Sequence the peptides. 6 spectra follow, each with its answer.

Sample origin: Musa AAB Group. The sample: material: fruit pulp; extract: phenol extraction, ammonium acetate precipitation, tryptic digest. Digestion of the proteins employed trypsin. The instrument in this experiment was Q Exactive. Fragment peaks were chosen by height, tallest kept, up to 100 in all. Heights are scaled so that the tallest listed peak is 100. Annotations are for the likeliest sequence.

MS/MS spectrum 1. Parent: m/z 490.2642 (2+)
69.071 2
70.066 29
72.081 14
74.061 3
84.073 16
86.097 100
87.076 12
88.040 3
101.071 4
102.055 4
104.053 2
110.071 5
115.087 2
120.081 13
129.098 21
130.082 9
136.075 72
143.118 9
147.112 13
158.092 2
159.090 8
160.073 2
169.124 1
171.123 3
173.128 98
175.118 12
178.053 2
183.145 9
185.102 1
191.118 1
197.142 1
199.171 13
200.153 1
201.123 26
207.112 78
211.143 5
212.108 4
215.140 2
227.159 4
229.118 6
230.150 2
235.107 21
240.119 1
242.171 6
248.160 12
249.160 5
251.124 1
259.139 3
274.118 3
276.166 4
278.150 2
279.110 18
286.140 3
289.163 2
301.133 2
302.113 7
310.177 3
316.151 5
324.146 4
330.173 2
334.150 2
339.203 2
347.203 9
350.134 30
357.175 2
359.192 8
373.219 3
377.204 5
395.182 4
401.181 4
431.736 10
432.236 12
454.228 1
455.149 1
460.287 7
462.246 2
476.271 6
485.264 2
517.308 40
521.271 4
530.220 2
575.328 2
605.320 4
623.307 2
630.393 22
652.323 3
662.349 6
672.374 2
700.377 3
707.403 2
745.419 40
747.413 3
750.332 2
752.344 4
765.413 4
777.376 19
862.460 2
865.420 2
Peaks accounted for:
  74.061 T immonium
  86.097 L/I immonium
  88.040 D immonium
  136.075 Y immonium
  158.092 y1-NH3
  175.118 y1
  201.123 internal DL-CO
  207.112 a2
  229.118 internal DL
  235.107 b2
  259.139 y2-NH3
  276.166 y2
  286.140 internal DLG
  330.173 y3-NH3
  347.203 y3
  350.134 b3
  460.287 y4
  517.308 y5
  630.393 y6
  745.419 y7
Peptide call: AYDLGLATR (confidence 0.99)

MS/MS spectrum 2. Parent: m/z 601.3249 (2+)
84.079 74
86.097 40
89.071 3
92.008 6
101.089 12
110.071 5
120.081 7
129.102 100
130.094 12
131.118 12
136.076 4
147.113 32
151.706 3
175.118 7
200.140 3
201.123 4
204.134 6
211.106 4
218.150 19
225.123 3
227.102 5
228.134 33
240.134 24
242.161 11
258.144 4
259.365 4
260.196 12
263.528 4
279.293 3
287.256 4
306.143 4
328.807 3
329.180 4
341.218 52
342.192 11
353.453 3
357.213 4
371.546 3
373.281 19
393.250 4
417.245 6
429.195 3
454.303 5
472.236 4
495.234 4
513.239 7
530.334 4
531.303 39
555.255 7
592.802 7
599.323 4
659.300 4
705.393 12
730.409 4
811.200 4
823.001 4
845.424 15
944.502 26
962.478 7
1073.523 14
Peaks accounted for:
  84.079 K-NH3 immonium
  86.097 L/I immonium
  129.102 y1-H2O
  147.113 y1
  200.140 y2-H2O
  201.123 y2-NH3
  218.150 y2
  240.134 b2-H2O
  258.144 b2
  329.180 y3-NH3
  357.213 b3
  417.245 y4
  429.195 internal DEAI
  472.236 b4
  530.334 y5
  730.409 y7
  944.502 y9
Peptide call: KEVDEAIAQAK (confidence 0.99)

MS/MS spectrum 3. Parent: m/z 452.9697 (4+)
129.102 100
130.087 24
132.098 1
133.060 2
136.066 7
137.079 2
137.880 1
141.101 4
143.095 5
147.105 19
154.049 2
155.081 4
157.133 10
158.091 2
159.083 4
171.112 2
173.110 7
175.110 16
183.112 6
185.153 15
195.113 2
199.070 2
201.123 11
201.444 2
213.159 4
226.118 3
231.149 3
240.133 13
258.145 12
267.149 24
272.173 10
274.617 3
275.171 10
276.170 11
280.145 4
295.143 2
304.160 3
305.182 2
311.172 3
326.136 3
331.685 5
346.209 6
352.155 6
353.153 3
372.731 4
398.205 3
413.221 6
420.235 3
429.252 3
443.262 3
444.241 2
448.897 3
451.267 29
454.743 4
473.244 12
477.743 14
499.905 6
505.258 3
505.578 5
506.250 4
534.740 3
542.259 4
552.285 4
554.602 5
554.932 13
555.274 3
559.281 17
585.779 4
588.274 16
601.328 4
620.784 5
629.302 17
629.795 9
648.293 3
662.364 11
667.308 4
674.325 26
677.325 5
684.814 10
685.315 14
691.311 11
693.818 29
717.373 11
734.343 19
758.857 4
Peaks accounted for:
  129.102 y1-H2O
  130.087 y1-NH3
  258.145 y2-NH3
  267.149 a2
  275.171 y2
  295.143 b2
  346.209 y3
  413.221 y7++
  477.743 y8++
  505.578 y13+++
  542.259 y9++
  552.285 b4
  554.602 y14+++
  585.779 y10++
  620.784 y11-NH3++
  629.302 y11++
  684.814 y12-H2O++
  685.315 y12-H2O++ 13C
  693.818 y12++
Peptide call: FFKESSEEERGHAQK (confidence 0.99)

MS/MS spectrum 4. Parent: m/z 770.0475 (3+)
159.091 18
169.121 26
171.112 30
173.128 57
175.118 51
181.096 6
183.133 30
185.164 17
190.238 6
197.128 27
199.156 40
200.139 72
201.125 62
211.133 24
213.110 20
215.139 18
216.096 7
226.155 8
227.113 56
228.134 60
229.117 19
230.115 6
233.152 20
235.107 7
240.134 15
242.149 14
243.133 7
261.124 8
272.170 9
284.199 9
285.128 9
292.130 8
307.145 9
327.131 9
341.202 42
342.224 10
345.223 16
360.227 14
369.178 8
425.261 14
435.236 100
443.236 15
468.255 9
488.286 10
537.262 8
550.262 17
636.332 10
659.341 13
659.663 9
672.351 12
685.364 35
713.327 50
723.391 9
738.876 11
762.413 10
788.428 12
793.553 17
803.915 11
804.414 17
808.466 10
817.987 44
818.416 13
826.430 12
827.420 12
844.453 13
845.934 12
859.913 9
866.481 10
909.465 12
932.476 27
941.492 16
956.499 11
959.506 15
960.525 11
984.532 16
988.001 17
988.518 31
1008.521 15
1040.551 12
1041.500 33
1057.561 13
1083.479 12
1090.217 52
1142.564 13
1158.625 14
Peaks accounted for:
  175.118 y1
  200.139 a2
  228.134 b2
  435.236 y3
  550.262 y4
  713.327 y5
  1041.500 y8
Peptide call: NLLSPSTPYFFNTLYDPYR (confidence 0.90)

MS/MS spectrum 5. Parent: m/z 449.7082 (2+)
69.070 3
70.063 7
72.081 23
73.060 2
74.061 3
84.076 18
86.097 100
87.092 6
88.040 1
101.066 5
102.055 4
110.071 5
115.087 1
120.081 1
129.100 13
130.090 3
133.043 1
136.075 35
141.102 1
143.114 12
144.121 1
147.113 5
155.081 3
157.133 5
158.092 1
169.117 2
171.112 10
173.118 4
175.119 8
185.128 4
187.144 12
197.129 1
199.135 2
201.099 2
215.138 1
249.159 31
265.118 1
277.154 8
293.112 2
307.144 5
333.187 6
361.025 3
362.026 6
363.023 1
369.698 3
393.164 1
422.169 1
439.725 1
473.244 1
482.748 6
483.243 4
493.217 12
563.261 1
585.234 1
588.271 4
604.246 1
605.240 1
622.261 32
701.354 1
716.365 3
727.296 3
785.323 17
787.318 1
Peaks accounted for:
  74.061 T immonium
  86.097 L/I immonium
  102.055 E immonium
  133.043 C(cam) immonium
  136.075 Y immonium
  158.092 y1-NH3
  175.119 y1
  249.159 a2
  265.118 internal YE-CO
  277.154 b2
  293.112 internal YE
  333.187 y3
  393.164 y6++
  493.217 y4
  604.246 y5-H2O
  605.240 b5-H2O
  622.261 y5
  785.323 y6
Peptide call: IYEC[Carbamidomethyl]GTR (confidence 0.99)

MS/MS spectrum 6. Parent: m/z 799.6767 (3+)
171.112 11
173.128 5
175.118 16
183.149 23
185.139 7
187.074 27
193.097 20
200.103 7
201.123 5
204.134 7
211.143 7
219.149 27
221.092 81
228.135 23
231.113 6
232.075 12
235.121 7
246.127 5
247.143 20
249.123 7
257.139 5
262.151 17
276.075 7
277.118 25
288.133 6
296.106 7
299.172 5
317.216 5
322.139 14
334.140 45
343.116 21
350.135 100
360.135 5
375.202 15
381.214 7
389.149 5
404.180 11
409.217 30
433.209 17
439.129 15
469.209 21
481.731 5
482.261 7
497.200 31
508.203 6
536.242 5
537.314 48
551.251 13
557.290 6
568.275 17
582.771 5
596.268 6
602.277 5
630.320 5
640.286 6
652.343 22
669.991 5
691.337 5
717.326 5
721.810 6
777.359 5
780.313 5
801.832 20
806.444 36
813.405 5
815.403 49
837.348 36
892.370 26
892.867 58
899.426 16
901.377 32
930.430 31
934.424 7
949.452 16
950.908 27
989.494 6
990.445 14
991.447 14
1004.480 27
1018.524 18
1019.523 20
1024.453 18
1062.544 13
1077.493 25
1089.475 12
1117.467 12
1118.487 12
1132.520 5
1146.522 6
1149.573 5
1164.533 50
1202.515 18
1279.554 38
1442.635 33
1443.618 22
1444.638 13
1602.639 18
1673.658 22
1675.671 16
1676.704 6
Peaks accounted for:
  175.118 y1
  193.097 a2
  200.103 internal QA
  219.149 internal FV-CO
  221.092 b2
  228.135 internal VQ
  232.075 internal AC[Carbamidomethyl]
  247.143 internal FV
  249.123 internal EF-CO
  262.151 y2
  277.118 internal EF
  299.172 internal VQA
  322.139 a3
  334.140 internal GEF
  350.135 b3
  360.135 internal QAC[Carbamidomethyl]
  375.202 internal FVQ
  409.217 y3
  433.209 internal GEFV
  439.129 internal C[Carbamidomethyl]YD
  469.209 a4
  497.200 b4
  537.314 y4
  568.275 a5
  582.771 y9++
  596.268 b5
  640.286 y10++
  652.343 y5
  721.810 y11++
  777.359 b7-H2O
  801.832 y12++
  815.403 y6
  837.348 y13++
  892.370 y14-H2O++
  892.867 y14-NH3++
  901.377 y14++
  930.430 y7
  950.908 y15++
  1024.453 y16++
  1077.493 y8
  1117.467 y18++
  1146.522 y9-H2O
  1164.533 y9
  1279.554 y10
  1442.635 y11
  1602.639 y12
  1673.658 y13
Peptide call: YGEFVQAC[Carbamidomethyl]YDSFDYDKFSR (confidence 0.99)